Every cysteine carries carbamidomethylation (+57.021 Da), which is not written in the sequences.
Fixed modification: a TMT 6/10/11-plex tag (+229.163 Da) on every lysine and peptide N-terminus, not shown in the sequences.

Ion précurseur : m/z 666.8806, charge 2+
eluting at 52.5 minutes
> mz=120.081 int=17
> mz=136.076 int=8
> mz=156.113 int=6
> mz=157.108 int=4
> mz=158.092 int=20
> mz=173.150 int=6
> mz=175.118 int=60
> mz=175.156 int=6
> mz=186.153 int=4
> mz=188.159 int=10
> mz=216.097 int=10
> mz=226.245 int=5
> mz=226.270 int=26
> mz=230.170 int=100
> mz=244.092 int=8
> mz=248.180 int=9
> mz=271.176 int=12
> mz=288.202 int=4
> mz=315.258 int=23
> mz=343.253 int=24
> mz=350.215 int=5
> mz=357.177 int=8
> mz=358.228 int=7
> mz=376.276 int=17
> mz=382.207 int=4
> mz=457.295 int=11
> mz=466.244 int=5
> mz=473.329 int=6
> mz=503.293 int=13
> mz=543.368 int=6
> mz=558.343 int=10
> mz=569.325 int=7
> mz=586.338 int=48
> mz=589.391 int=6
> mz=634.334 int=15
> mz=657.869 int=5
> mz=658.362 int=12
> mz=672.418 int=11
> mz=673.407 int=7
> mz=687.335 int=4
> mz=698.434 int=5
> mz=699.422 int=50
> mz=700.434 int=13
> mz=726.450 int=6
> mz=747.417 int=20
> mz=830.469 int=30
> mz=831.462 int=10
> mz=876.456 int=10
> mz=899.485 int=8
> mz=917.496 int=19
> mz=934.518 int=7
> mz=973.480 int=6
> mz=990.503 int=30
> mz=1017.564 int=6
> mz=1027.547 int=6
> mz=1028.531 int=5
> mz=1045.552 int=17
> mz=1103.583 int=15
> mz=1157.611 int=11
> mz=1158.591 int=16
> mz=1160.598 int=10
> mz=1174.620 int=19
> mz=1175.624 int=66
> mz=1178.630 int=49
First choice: LNELMSQIR (prob. 99%)
Modifications: only the fixed ones
Calculated mass: 1331.7434 Da
Share of listed intensity explained: 59%
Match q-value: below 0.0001
Measured neutral mass: 1331.747 Da
Residues whose order the peaks leave open: none
Fragment ions: 157.108 is y1-H2O; 158.092 is y1-NH3; 175.118 is y1; 216.097 is internal SQ; 230.170 is intact tag; 244.092 is internal NE; 271.176 is y2-NH3; 288.202 is y2; 315.258 is a1; 343.253 is b1; 357.177 is internal NEL; 457.295 is b2; 503.293 is y4; 558.343 is a3; 586.338 is b3; 634.334 is y5; 657.869 is p-H2O^2+; 658.362 is p-NH3^2+; 699.422 is b4; 747.417 is y6; 830.469 is b5; 876.456 is y7; 899.485 is b6-H2O; 917.496 is b6; 973.480 is y8-NH3; 990.503 is y8; 1017.564 is a7; 1027.547 is b7-H2O; 1028.531 is b7-NH3; 1045.552 is b7

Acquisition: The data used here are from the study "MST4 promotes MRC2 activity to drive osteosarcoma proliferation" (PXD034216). Organism: Homo sapiens. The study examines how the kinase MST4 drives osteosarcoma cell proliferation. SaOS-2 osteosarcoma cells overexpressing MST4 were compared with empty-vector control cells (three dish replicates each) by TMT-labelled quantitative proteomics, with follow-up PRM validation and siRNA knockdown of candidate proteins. Recorded for this sample: strain: SaOS-2; material: osteosarcoma cells; tmt mix: MST4 overexpression and empty vector control, three replicates each. Proteolysis was carried out with trypsin. Setup: Orbitrap Fusion, HCD.